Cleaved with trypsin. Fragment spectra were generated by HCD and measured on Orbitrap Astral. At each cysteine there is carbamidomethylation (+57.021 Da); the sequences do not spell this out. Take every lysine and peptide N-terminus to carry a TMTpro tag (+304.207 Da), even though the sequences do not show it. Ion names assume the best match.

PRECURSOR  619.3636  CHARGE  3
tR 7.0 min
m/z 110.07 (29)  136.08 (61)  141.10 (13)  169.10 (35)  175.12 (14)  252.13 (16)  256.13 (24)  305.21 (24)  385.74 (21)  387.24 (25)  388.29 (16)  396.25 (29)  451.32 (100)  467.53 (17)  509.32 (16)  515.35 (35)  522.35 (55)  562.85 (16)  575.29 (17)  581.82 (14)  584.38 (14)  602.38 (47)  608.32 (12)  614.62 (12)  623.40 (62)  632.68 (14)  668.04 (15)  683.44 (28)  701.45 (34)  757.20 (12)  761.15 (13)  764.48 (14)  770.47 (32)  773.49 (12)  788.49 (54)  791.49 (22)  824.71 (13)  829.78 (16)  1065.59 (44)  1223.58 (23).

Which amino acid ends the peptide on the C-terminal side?
It is lysine (K).

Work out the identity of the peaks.
m/z 451.32: y1
m/z 522.35: y2
m/z 623.40: y3
m/z 791.49: y5
m/z 396.25: y5^2
m/z 515.35: b2
m/z 602.38: b3
m/z 701.45: b4
m/z 788.49: b5
m/z 1065.59: b7
m/z 773.49: y5-H2O
m/z 387.24: y5-H2O^2
m/z 584.38: b3-H2O
m/z 683.44: b4-H2O
m/z 770.47: b5-H2O
m/z 141.10: internal-PA-CO
m/z 169.10: internal-PA
m/z 136.08: Y immonium
m/z 305.21: tag ion

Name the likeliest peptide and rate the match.
PISVSYNPATAK (near certain, 99%)

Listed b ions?
b2, b3, b4, b5 and b7.